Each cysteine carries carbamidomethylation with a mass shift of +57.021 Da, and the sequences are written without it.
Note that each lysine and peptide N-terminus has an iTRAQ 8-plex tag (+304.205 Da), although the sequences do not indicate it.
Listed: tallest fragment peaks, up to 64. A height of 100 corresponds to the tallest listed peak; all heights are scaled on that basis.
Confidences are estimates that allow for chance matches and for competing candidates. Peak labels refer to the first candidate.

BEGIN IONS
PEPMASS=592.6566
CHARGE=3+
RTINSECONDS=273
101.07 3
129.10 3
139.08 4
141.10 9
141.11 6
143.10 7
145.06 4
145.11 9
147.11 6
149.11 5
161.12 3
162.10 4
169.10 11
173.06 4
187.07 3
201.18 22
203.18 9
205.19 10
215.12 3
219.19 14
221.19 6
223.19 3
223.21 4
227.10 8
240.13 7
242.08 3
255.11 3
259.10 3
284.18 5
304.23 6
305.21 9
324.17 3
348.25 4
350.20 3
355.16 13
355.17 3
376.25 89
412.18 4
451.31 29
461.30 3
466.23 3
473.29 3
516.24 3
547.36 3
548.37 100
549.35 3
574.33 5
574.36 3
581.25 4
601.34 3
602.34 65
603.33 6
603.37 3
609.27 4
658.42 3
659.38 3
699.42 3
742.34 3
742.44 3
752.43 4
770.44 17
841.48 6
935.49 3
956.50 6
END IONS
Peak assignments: 548.37 (y2+); 376.25 (b1+); 602.34 (b3+); 451.31 (y1+); 770.44 (b5+); 355.16 (int. PAAD); 169.10 (int. PA); 227.10 (int. PE); 240.13 (int. PAA); 956.50 (b7+); 841.48 (b6+); 145.06 (int. GS); 581.25 (int. PEPAAD); 348.25 (a1+); 752.43 (b5-H2O+); 412.18 (int. PAADG); 658.42 (y3-H2O+); 187.07 (int. AD); 935.49 (y6+); 742.44 (a5+); 473.29 (b2+); 101.07 (imm(Q))
Proposed peptide: APEPAADGSQPK (99%)
Elemental formula: C63[13C]14H126N20[15N]2O25 | Error: -11.0 ppm | Matched intensity: 64% | Bond coverage: 8 of 11 | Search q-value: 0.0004 | Protein: Clathrin light chain (Ahy_B10g101024, A0A444WYA2) | Residues: 307-318 | Species: Arachis hypogaea

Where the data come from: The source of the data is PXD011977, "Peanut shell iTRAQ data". The sample originates from Arachis hypogaea. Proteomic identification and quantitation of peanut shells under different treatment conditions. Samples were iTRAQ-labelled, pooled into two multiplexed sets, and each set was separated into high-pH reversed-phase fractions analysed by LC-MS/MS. Sample conditions: run type: fraction series; material: shell; extract: high-pH reversed-phase peptide fraction; itraq channels: mixed treatment conditions. Protease used: trypsin. The instrument used was TripleTOF 5600.